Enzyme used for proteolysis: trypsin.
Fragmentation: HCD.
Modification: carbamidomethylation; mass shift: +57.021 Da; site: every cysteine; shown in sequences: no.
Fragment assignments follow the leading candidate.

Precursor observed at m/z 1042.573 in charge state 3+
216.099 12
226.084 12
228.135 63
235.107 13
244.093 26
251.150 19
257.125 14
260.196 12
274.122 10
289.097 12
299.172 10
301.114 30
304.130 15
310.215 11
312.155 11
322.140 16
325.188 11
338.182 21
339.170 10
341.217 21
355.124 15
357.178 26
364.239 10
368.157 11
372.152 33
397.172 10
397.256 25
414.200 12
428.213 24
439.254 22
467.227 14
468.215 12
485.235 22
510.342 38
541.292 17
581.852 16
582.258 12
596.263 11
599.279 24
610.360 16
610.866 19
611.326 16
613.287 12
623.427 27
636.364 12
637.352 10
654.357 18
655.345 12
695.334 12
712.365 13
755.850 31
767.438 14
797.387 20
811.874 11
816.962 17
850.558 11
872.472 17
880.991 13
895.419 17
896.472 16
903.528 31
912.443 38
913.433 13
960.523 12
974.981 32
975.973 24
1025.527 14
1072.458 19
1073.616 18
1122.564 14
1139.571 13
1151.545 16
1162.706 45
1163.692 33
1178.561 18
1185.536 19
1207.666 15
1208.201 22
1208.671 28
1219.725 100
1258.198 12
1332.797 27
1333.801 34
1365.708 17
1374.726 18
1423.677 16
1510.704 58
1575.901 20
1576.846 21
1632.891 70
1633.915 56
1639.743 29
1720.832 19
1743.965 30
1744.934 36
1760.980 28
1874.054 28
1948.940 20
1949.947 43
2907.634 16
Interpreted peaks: NT internal 216.099, NE-H2O internal 226.084, b2 228.135, NE internal 244.093, LH internal 251.150, GAQ internal 257.125, y2 260.196, AQV internal 299.172, NEG internal 301.114, b3-H2O 339.170, INL internal 341.217, b3 357.178, NEGA internal 372.152, b4-NH3 397.172, y3 397.256, b4 414.200, QVAE internal 428.213, b5-H2O 467.227, b5-NH3 468.215, b5 485.235, y4 510.342, y10++ 581.852, b6-NH3 596.263, y11++ 610.360, y11++ iso1 610.866, b6 613.287, y5 623.427, b7-NH3 695.334, b7 712.365, y16++ 816.962, y7 850.558, y17-NH3++ 872.472, y17++ 880.991, b9-NH3 895.419, b9 912.443, b10 1025.527, b11-NH3 1122.564, b11 1139.571, y10 1162.706, y23++ 1207.666, y11 1219.725, y12 1332.797, y12 iso1 1333.801, y15 1575.901, y16 1632.891, y17-NH3 1743.965, y17 1760.980, y18 1874.054
Peptide: INEGAQVAEINLLQGGGEIGPNTQVILHLK, probability 0.99
Molecular formula: C137H229N39O44; Backbone bonds with an ion: 21 of 29; Measured neutral mass: 3124.697 Da; Order not shown by the fragments: I1-N2, A8-E9, G16-E18, P21-T23, Q24-V25, L29-K30